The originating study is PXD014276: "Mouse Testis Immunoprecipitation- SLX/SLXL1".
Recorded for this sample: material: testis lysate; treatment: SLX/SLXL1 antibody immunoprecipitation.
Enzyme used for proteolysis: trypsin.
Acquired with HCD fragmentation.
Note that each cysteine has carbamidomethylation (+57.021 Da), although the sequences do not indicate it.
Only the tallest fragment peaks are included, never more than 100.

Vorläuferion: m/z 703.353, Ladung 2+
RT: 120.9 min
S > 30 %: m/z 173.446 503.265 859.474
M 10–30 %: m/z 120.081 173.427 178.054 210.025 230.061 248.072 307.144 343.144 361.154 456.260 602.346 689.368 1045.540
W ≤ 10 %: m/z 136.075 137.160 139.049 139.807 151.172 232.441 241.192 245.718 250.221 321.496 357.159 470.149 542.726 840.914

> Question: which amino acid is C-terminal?
The residue is lysine (K).

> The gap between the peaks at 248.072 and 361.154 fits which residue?
The residue mass of leucine or isoleucine (L/I) is 113.084, which matches the gap of 113.082.

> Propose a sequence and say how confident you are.
1) CSLWGLSVPVCK (confidence 0.99)

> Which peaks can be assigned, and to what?
y2 (307.14) | y4 (503.27) | y6 (689.37) | y8 (859.47) | y9 (1045.54) | b2 (248.07) | b3 (361.15) | b2-H2O (230.06) | b3-H2O (343.14) | internal-PVC (357.16)

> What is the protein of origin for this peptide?
Tudor domain-containing protein 6 (Tdrd6, P61407), residues 1424 to 1435.

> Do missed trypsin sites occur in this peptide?
No missed cleavages.

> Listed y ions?
y2, y4, y6, y8 and y9.

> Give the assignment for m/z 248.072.
It is b2 at m/z 248.072: the first 2 residues (CS), charge 1+.